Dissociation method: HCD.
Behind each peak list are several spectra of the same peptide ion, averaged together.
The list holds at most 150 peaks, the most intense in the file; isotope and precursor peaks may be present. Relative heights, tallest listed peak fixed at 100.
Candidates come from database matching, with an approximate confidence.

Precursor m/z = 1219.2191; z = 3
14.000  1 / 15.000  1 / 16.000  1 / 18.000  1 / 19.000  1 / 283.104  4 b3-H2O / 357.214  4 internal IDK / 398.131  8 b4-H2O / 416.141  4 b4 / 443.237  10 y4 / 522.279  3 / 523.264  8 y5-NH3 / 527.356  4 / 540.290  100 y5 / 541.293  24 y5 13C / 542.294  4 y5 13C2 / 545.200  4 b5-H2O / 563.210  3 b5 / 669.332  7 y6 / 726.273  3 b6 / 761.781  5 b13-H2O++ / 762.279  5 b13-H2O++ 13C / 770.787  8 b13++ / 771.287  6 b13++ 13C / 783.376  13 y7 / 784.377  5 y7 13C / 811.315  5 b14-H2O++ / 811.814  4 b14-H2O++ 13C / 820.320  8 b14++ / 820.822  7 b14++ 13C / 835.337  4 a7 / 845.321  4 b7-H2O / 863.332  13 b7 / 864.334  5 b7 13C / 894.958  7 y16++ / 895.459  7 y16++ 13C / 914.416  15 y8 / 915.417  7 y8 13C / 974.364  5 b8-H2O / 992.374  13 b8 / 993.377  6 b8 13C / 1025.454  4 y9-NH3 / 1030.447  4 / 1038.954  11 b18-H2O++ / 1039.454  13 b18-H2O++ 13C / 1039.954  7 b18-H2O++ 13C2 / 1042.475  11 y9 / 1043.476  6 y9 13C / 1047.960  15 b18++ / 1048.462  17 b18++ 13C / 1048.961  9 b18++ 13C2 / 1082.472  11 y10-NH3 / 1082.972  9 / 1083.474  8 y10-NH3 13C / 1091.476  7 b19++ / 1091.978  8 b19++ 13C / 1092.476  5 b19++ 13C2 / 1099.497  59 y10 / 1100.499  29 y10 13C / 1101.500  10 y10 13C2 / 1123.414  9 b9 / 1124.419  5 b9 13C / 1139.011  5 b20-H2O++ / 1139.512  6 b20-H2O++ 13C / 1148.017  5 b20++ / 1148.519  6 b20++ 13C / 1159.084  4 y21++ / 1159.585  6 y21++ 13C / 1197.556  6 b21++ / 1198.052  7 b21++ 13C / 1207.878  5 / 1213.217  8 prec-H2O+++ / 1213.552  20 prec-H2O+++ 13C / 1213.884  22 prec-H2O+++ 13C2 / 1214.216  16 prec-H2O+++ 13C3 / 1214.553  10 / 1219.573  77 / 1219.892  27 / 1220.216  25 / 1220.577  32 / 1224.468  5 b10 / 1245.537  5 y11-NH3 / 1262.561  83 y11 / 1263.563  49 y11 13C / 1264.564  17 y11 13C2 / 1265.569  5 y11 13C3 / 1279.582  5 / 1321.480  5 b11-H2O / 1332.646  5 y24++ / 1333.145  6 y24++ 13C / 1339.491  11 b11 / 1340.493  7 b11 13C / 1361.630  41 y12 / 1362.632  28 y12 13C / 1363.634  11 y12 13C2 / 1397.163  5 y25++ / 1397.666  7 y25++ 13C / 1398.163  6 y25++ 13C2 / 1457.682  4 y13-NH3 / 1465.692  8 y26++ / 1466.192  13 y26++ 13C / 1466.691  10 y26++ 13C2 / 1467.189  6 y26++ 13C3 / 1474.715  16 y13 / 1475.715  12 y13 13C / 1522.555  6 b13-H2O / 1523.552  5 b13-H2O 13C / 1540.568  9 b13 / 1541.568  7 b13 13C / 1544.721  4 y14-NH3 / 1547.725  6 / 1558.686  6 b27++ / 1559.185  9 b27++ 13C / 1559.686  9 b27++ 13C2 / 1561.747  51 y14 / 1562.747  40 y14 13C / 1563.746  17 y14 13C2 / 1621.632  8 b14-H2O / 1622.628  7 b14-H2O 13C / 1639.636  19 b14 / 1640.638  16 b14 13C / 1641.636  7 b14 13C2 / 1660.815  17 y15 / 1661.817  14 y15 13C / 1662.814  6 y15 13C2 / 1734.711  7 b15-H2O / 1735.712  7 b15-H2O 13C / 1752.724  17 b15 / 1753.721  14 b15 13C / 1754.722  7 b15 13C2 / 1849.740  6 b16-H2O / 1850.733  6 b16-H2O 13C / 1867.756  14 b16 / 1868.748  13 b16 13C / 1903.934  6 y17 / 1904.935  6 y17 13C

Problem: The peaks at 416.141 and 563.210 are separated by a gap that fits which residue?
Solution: Gap: 147.069 | Match: phenylalanine (F) | Residue mass: 147.068

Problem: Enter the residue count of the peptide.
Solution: 32 residues.

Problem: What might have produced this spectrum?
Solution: EGNDFYHEMTDSNVIDKVSLVYGQMNEPPGNR (very high, 99%)